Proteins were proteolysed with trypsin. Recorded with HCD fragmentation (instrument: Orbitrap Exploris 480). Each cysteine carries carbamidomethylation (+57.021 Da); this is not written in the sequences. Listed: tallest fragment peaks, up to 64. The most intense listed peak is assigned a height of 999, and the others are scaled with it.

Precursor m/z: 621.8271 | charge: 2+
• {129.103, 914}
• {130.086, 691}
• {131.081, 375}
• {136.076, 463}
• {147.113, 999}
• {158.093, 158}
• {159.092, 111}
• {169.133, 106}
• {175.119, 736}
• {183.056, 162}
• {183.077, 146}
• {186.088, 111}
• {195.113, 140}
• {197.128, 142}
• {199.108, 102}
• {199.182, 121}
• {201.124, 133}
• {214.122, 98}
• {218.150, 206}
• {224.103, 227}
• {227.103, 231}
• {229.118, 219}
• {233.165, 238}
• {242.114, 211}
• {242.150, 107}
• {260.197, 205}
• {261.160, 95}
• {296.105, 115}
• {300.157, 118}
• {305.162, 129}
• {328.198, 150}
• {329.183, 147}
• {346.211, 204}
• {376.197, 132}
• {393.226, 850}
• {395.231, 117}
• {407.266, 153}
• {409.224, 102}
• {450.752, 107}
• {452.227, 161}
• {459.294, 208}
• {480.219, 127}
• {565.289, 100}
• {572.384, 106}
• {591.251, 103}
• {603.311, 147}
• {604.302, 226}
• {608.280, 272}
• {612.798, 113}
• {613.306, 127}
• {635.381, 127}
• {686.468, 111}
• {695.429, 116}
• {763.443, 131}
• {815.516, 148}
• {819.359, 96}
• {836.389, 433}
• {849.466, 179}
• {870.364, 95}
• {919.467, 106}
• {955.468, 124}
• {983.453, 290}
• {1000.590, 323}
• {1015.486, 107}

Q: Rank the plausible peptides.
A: LDNHQLDFIK
Match probability: 99%

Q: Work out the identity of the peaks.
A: y1 at 147.11, y2 at 260.20, y3 at 407.27, y5 at 635.38, y6 at 763.44, y7 2+ at 450.75, y9 2+ at 565.29, b2 at 229.12, b4 at 480.22, b5 at 608.28, b7 at 836.39, b8 at 983.45, y1-H2O at 129.10, y1-NH3 at 130.09, b5-NH3 at 591.25, b7-NH3 at 819.36, a2 at 201.12, a4 at 452.23, a8 at 955.47, precursor-NH3 2+ at 613.31

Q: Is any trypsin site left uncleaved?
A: Count: 0.